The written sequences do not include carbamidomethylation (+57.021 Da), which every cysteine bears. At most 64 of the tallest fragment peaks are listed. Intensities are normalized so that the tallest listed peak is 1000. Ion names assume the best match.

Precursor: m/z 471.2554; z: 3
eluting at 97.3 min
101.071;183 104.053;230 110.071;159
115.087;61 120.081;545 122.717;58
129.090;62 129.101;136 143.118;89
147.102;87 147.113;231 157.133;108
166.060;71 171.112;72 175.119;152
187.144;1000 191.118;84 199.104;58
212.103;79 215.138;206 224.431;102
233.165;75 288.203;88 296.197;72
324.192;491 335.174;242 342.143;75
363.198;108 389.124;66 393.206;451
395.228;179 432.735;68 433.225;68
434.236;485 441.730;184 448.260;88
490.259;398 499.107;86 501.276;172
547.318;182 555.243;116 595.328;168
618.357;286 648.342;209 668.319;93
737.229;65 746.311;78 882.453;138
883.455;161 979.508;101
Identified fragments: 110.071 is Imm-H; 120.081 is Imm-F; 175.119 is y1; 187.144 is a2; 215.138 is b2; 393.206 is y7^2; 441.730 is y8^2; 490.259 is y9^2; 501.276 is y5; 648.342 is y6; 882.453 is y8; 979.508 is y9
Top hit: TLAFPPHFSPAAR
Estimated probability: 0.99
Modified residues: none
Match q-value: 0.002
Protein: protein-serine/threonine phosphatase (CHLRE_10g443550v5, A0A2K3DAN5)
Position in protein: 979-991
Species: Chlamydomonas reinhardtii
Order taken from the database: T1-L2, A3-F4, S9-A12

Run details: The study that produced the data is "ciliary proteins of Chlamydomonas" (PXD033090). The material is from Chlamydomonas reinhardtii. Sample details: strain: 21gr (CC-1690, mt+); genotype: wild type; material: cilia. Digestion of the proteins employed trypsin. Fragmentation was carried out by HCD, with Q Exactive HF as the instrument.